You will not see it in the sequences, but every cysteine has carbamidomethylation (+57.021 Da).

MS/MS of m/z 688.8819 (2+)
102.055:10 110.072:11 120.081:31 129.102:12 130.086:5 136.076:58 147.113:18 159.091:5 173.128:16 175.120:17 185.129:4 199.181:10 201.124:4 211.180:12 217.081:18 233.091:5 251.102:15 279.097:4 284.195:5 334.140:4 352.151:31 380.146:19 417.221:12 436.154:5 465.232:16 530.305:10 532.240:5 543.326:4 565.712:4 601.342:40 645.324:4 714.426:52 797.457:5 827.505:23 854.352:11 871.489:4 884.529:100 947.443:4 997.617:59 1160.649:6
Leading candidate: TN(deam)YLGLLAINQR
Estimated confidence: 0.99
Not ruled out: none
Modifications: deamidation on N2 | Chemical formula: C61H101N17O19 | Monoisotopic mass: 1375.7460 Da | Measured neutral mass: 1375.749 Da
Peak labels:
* 136.076 = imm(Y)
* 175.120 = y1
* 185.129 = int. LA
* 217.081 = b2
* 251.102 = int. N(deam)Y-CO
* 279.097 = int. N(deam)Y
* 284.195 = int. LGL
* 352.151 = a3
* 380.146 = b3
* 417.221 = y3
* 530.305 = y4
* 532.240 = b5-H2O
* 601.342 = y5
* 645.324 = b6-H2O
* 714.426 = y6
* 827.505 = y7
* 884.529 = y8
* 997.617 = y9

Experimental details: Sample species: Homo sapiens. Experimental condition: fraction: 05. Digestion enzyme: trypsin. The data were collected using HCD fragmentation.